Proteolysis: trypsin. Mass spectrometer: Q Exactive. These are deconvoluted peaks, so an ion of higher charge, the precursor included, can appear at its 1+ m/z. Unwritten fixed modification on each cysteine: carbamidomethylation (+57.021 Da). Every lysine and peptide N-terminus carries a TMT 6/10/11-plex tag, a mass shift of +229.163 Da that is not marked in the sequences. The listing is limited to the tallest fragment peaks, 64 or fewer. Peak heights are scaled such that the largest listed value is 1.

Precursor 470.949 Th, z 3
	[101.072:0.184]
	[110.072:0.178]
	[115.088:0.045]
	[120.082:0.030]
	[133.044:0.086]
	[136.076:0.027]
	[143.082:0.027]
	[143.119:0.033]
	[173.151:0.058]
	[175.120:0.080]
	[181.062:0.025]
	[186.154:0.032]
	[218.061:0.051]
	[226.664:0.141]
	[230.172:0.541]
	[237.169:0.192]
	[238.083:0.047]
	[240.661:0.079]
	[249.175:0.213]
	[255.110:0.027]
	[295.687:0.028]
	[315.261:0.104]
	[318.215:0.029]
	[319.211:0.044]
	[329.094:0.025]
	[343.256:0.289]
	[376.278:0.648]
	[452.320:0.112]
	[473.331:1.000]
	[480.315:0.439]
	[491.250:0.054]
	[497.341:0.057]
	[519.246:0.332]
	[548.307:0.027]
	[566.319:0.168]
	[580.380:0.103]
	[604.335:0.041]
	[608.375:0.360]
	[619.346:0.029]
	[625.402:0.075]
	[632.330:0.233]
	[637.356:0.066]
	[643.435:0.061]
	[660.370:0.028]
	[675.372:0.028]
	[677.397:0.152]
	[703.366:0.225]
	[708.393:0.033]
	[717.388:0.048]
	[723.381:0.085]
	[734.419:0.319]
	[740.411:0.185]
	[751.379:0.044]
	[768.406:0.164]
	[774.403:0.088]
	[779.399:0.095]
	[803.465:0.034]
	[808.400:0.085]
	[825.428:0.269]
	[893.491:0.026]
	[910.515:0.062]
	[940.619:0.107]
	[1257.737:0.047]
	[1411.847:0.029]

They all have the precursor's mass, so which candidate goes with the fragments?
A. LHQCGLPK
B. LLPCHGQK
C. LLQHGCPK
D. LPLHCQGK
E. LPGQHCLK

Option A, LHQCGLPK.

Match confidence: very strong, 99%
Ion assignments: {"473.331": "y2", "376.278": "y1", "230.172": "intact tag", "480.315": "b2", "608.375": "b3", "343.256": "b1", "825.428": "b5", "237.169": "y2(2+)", "740.411": "a4", "101.072": "imm. Q", "110.072": "imm. H", "768.406": "b4", "452.320": "a2", "315.261": "a1", "580.380": "a3", "133.044": "imm. C(cam)", "808.400": "b5-NH3", "240.661": "b2(2+)", "643.435": "y4", "218.061": "internal CG", "751.379": "b4-NH3", "803.465": "y5", "295.687": "b3-H2O(2+)"}